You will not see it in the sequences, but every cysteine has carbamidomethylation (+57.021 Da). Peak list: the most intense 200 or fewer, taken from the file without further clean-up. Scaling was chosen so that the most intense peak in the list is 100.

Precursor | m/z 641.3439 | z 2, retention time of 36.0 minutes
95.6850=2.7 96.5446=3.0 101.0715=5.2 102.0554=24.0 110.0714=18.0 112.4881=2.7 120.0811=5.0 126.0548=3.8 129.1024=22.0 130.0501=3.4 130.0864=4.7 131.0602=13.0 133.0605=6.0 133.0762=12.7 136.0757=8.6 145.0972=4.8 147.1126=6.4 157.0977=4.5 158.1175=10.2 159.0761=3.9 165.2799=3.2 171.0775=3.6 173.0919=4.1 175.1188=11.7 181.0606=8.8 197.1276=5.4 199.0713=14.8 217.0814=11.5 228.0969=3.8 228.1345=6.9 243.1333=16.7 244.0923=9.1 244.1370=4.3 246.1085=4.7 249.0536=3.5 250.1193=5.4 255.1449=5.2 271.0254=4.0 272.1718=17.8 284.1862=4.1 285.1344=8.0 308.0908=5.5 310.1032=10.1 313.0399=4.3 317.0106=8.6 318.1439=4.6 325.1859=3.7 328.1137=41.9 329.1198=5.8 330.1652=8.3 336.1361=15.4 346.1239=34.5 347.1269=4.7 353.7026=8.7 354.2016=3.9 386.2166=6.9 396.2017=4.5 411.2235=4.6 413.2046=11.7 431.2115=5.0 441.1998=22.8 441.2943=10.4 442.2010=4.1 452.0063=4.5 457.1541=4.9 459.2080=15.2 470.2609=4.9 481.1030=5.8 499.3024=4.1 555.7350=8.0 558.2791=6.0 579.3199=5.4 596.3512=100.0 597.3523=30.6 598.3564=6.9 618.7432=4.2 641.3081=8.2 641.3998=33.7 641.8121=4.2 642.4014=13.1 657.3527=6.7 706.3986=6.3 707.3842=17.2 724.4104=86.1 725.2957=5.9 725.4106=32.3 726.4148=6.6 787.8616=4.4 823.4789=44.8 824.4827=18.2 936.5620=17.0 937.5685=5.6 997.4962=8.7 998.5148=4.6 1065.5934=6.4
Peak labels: 101.0715 -> imm Q, 102.0554 -> a1, 175.1188 -> y1, 199.0713 -> b2-H2O, 217.0814 -> b2, 228.1345 -> int(VQ), 243.1333 -> int(EL), 244.1370 -> int(EL) M+1, 255.1449 -> y2-NH3, 272.1718 -> y2, 325.1859 -> int(VQP), 328.1137 -> b3-H2O, 329.1198 -> b3-H2O M+1, 330.1652 -> int(SEL), 346.1239 -> b3, 347.1269 -> b3 M+1, 386.2166 -> y3, 431.2115 -> a4, 441.1998 -> b4-H2O, 442.2010 -> b4-H2O M+1, 459.2080 -> b4, 470.2609 -> int(ELVQ), 499.3024 -> y4, 558.2791 -> b5, 579.3199 -> y5-NH3, 596.3512 -> y5, 597.3523 -> y5 M+1, 598.3564 -> y5 M+2, 707.3842 -> y6-NH3, 724.4104 -> y6, 725.4106 -> y6 M+1, 726.4148 -> y6 M+2, 823.4789 -> y7, 824.4827 -> y7 M+1, 936.5620 -> y8, 937.5685 -> y8 M+1
Leading candidate: ESELVQPINPR [0.99]
Modifications: none | Molecular formula: C55H92N16O19 | Monoisotopic mass: 1280.6725 Da | Error: +0.6 ppm | Intensity explained: 61% | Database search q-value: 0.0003 | Protein match: Growth arrest-specific protein 6 (Gas6, Q61592) | Position in protein: 427-437 | Precursor neutral mass: 1280.673 Da | Stretches of unproven order: E1-S2

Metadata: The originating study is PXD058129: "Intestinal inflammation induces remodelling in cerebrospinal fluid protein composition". Taxonomy: Mus musculus. Sample details: material: cerebrospinal fluid; extract: ENRICH-iST bead enrichment. The peptides come from proteins digested with trypsin. MS/MS acquired on Q Exactive.